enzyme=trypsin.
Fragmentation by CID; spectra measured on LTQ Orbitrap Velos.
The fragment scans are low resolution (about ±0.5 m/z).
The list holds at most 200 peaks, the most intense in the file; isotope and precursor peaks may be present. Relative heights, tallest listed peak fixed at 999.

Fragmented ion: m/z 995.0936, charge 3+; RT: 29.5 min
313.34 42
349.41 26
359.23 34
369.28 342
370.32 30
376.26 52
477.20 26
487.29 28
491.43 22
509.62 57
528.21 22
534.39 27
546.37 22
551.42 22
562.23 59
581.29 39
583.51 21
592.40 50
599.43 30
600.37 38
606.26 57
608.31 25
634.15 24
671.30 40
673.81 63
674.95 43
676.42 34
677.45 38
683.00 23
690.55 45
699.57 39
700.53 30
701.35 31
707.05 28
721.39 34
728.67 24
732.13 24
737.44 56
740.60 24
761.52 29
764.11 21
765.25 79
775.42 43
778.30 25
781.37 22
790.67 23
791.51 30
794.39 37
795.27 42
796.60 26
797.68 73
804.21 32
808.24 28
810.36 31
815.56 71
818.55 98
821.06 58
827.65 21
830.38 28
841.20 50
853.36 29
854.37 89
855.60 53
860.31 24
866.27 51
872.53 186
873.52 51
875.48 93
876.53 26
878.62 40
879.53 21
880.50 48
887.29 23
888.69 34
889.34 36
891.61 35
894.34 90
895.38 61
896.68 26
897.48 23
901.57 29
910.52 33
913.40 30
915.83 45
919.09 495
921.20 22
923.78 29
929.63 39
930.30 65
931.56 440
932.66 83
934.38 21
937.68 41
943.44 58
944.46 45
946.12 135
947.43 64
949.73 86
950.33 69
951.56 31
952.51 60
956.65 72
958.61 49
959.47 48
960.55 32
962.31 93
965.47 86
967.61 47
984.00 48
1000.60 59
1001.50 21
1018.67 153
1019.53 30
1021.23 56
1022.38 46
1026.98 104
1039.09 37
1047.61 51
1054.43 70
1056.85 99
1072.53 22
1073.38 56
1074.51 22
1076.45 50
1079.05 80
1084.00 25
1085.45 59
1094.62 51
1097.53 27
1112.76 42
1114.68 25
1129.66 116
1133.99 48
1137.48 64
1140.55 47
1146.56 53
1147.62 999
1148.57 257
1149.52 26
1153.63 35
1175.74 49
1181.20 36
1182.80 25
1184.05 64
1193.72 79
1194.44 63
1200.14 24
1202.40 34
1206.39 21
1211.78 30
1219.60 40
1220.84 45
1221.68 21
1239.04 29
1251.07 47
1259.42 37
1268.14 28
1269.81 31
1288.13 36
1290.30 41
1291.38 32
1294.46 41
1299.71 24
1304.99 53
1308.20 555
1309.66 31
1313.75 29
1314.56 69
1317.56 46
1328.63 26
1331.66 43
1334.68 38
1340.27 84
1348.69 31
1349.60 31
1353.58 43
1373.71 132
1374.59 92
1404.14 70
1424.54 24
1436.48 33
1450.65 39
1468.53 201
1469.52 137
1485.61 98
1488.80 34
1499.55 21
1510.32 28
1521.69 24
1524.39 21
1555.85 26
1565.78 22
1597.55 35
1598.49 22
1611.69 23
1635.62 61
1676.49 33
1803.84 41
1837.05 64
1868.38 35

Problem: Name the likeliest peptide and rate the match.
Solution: (itraq8)-AGEQQLSEPEDM(ox)EM(ox)EAGDTDDPPR
Probability: 99%
Competing matches: none in contention

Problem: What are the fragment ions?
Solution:
y3 369.28
y3 13C 370.32
b1 376.26
a3 534.39
b5 or b12^2+ 818.55
y8-18 854.37
y8 872.53
y8 13C 873.52
y16^2+ 919.09
b6 931.56
b6 13C 932.66
y9 943.44
y9 13C 944.46
b7 1018.67
b7 13C 1019.53
y18^2+ 1026.98
b16^2+ 1056.85
y10 1072.53
b8-18 1129.66
b8 or y20^2+ 1147.62
y11 1219.60
b21^2+ 1308.20
b10 1373.71
b10 13C 1374.59
b11 1488.80

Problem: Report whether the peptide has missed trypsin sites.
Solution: No, none.

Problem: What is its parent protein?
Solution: Ubiquitin carboxyl-terminal hydrolase 7 (Usp7, Q4VSI4, Rattus norvegicus), residues 13 to 36.